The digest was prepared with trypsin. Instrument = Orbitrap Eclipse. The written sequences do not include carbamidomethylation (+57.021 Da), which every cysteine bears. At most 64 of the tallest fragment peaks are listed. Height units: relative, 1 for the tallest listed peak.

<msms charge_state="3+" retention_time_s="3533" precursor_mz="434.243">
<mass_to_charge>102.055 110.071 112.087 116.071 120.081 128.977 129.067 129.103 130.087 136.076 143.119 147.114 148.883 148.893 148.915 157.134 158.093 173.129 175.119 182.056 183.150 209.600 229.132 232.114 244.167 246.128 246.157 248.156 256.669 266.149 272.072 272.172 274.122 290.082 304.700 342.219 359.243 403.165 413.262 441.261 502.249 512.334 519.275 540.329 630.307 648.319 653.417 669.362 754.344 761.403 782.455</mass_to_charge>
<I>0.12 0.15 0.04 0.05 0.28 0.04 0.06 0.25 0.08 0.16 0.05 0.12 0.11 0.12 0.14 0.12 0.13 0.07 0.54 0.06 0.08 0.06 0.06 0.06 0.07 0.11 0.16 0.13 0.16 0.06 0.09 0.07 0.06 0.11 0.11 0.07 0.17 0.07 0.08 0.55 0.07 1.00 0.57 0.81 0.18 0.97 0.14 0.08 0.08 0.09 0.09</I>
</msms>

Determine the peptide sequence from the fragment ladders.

The uncharged mass of the precursor at m/z 434.243 (3+) is 1299.707 Da.

The y series is read from the C-terminus and starts from water plus a proton (19.018):
y1 175.119: +156.101 = R
y2 246.157: +71.038 = A
y3 359.243: +113.086 = L/I
y4 519.275: +160.032 = C(+57.02)
y5 648.319: +129.044 = E
y6 761.403: +113.084 = L/I
Whole peptide (MH+) minus the last y ion: 539.31 = an open gap

b ladder, starting at 1.007 for a proton, read from the N-terminus:
b? 441.261: +440.254 = an open gap
b? 540.329: +99.068 = V
b? 653.417: +113.088 = L/I
b? 782.455: +129.038 = E

Sequence with mass gaps: (440.254 Da)VLECLAR. L stands for leucine or isoleucine, which have the same mass.

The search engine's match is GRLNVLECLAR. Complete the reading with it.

Gap 440.254 -> GRLN (440.250)
Whole peptide: calculated 1299.708 Da, measured 1299.707.

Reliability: very high
Ions assigned: 175.119 = y1, 246.157 = y2, 359.243 = y3, 519.275 = y4, 648.319 = y5, 761.403 = y6, 441.261 = b4, 540.329 = b5, 653.417 = b6, 782.455 = b7, 158.093 = y1-NH3, 229.132 = y2-NH3, 342.219 = y3-NH3, 502.249 = y4-NH3, 630.307 = y5-H2O, 413.262 = a4, 512.334 = a5, 246.128 = int CL-CO, 272.072 = int EC-H2O, 274.122 = int CL, 290.082 = int EC, 403.165 = int LEC, 102.055 = Imm-E, 112.087 = Imm-R-NH3